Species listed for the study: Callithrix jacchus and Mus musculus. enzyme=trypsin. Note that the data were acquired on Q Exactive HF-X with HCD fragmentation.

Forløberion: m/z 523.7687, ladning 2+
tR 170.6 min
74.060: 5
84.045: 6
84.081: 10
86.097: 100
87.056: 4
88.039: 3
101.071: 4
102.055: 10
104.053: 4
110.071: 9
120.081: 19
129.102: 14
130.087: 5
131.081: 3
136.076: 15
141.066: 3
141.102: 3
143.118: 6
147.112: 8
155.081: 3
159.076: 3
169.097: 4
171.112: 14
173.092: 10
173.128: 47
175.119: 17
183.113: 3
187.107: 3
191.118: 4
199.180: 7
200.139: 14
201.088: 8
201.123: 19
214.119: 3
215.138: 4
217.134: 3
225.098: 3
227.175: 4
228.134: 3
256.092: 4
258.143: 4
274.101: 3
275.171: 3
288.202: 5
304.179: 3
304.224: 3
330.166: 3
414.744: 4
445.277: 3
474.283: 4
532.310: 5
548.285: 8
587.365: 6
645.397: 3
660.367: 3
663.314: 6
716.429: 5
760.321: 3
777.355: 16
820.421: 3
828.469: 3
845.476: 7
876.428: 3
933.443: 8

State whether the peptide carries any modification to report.
Yes. To report: carboxymethylation on C6.

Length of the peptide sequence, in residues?
Residue count: 9.

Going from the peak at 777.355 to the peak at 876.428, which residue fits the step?
The distance between the peaks is 99.073, which fits the residue mass of valine (V), 99.068.

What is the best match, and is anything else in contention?
LGVNDC(cm)VLR 99%

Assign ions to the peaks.
y1 = 175.119, y2 = 288.202, y4 = 548.285, y5 = 663.314, y6 = 777.355, y7 = 876.428, y8 = 933.443, b2 = 171.112, y6-NH3 = 760.321, a2 = 143.118, imm. L/I = 86.097, imm. N = 87.056, imm. D = 88.039